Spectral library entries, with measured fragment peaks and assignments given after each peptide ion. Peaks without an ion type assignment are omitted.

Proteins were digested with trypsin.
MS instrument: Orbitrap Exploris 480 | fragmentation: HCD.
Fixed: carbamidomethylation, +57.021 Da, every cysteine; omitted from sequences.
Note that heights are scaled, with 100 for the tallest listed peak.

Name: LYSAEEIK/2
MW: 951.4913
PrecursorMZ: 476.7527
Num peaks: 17
129.102 27 y_1-H2O
130.086 9 y_1-NH3
136.076 100 Y immonium
147.113 17 y_1
249.159 65 a_2
260.196 9 y_2
277.154 9 b_2
288.119 5 internal-SAE
330.129 4 internal-AEE
346.172 3 b_3-H2O
371.229 3 y_3-H2O
389.241 3 y_3
417.160 13 internal-SAEE
589.320 4 y_5
676.354 37 y_6
821.402 3 y_7-H2O
839.413 12 y_7
Confidence in the match: near certain

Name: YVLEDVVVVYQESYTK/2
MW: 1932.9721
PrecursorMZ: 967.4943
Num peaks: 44
136.076 70 Y immonium
147.113 5 y_1
185.166 5 internal-VL-CO
199.144 7 internal-VV
213.160 8 internal-VL
215.139 9 internal-LE-CO
235.144 100 a_2
243.134 20 internal-LE
245.076 6 internal-ED
248.160 11 y_2
263.139 94 b_2
292.130 8 internal-YQ
298.213 6 internal-VVV
314.171 9 internal-DVV
342.201 5 internal-VLE
344.146 11 internal-EDV
358.161 39 internal-LED
362.208 9 internal-VVY
376.223 18 b_3
411.223 11 y_3
413.239 9 internal-DVVV
421.170 6 internal-YQE
443.213 9 internal-EDVV
457.229 24 internal-VLED
461.277 5 internal-VVVY
498.256 26 y_4
505.267 7 b_4
520.240 5 internal-VYQE
620.293 22 b_5
627.294 18 y_5
691.367 6 a_6
719.360 18 b_6
737.350 4 y_6-H2O
738.332 7 y_6-NH3
755.353 19 y_6
818.431 10 b_7
918.419 54 y_7
1017.487 50 y_8
1116.557 64 y_9
1215.626 60 y_10
1314.691 14 y_11
1429.724 25 y_12
1558.766 19 y_13
1671.856 16 y_14
Confidence in the match: near certain

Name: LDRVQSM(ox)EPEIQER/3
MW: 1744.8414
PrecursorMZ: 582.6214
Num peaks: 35
175.119 16 y_1
199.108 7 internal-EP-CO
227.102 12 internal-EP
235.074 6 internal-SM(ox)
277.085 4 internal-M(ox)E
304.162 5 y_2
341.187 7 b_6-H2O++
350.193 4 b_6++
364.116 4 internal-SM(ox)E
377.197 3 y_6-H2O++
385.219 7 b_3
386.204 30 y_6++
414.707 4 b_7-H2O++
415.198 5 y_3-NH3
423.706 2 b_7++
432.220 15 y_3
484.288 6 b_4
545.304 30 y_4
561.288 6 prec-CH4SO+++
612.346 25 b_5
656.337 8 y_5-H2O
671.384 6 a_6
674.346 23 y_5
681.368 11 b_6-H2O
699.379 16 b_6
771.400 100 y_6
782.414 5 b_7-CH4SO
784.885 3 y_13-CH4SO++
816.886 3 y_13++
846.413 12 b_7
882.431 10 y_7-H2O
900.435 14 y_7
911.456 10 b_8-CH4SO
947.459 7 a_8
975.456 13 b_8
Confidence in the match: near certain

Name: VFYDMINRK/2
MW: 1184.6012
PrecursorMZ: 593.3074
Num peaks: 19
120.081 68 F immonium
129.102 100 y_1-H2O
130.086 20 y_1-NH3
136.076 31 Y immonium
147.113 41 y_1
219.149 57 a_2
247.144 23 b_2
257.161 10 y_4-NH3++
417.258 6 y_3
426.167 6 internal-FYD
470.239 18 y_7++
530.341 10 y_4
543.778 10 y_8++
584.309 6 prec-H2O++
661.383 26 y_5
776.409 40 y_6
922.448 6 y_7-NH3
939.470 63 y_7
1086.541 14 y_8
Confidence in the match: near certain